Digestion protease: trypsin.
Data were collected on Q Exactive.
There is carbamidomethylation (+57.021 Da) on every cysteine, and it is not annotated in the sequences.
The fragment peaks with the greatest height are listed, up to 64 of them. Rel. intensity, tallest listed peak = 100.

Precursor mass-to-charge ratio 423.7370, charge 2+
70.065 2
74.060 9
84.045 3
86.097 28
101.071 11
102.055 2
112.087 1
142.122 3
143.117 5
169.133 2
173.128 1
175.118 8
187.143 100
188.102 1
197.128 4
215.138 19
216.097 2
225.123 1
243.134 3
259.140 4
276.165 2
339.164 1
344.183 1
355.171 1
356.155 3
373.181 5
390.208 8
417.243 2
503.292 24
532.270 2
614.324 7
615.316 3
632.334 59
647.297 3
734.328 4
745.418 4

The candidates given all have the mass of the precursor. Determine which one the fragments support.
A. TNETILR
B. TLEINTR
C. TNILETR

Result: B, TLEINTR. b and y ions that find a matching peak: 3 for A, 8 for B and 4 for C.

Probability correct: 99%
Marked peaks: 175.118 -> y1+ +R, 276.165 -> y2+ +T, 390.208 -> y3+ +N, 503.292 -> y4+ +I, 632.334 -> y5+ +E, 745.418 -> y6+ +L, 215.138 -> b2+ +TL, 344.183 -> b3+ +E, 259.140 -> y2-NH3+, 373.181 -> y3-NH3+, 614.324 -> y5-H2O+, 197.128 -> b2-H2O+, 74.060 -> a1+, 187.143 -> a2+, 188.102 -> internal NT-CO, 216.097 -> internal NT, 225.123 -> internal LE-H2O, 243.134 -> internal LE, 84.045 -> Imm-E-H2O, 86.097 -> Imm-L/I, 102.055 -> Imm-E, 112.087 -> Imm-R-NH3
Probably mixed in: LSDDLER, charge 2, m/z 424.21; its peaks: 417.243 -> y3+, 532.270 -> y4+, 647.297 -> y5+, 734.328 -> y6+